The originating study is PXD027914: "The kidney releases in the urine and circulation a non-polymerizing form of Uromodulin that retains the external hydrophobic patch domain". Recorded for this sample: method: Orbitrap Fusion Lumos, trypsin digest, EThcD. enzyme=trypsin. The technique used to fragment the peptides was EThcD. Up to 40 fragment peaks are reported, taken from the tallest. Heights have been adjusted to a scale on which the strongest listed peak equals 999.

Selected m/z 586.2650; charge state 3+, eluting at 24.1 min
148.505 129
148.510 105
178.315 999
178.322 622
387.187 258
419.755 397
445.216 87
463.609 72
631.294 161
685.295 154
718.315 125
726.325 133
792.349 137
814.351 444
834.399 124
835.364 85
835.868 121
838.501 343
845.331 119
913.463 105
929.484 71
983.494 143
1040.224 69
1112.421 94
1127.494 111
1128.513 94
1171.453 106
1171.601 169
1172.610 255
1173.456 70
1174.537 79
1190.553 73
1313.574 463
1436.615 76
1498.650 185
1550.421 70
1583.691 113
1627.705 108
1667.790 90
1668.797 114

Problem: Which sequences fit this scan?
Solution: ASFTC[Carbamidomethyl]TC[Carbamidomethyl]KPGWQGEK
Match confidence: almost certain, 99%

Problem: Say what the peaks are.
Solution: 1313.574: c11, 814.351: c14^2, 1498.650: c13, 631.294: z5, 685.295: c6, 726.325: y12^2, 718.315: z12^2, 835.868: z14^2+i, 845.331: c7, 1583.691: z13+1, 1127.494: c10, 1627.705: c14, 913.463: z8, 445.216: z4, 835.364: z14^2, 1174.537: z10, 1190.553: y10, 929.484: y8

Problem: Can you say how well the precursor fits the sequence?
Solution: Calculated m/z: 586.2642; error: +1.3 ppm.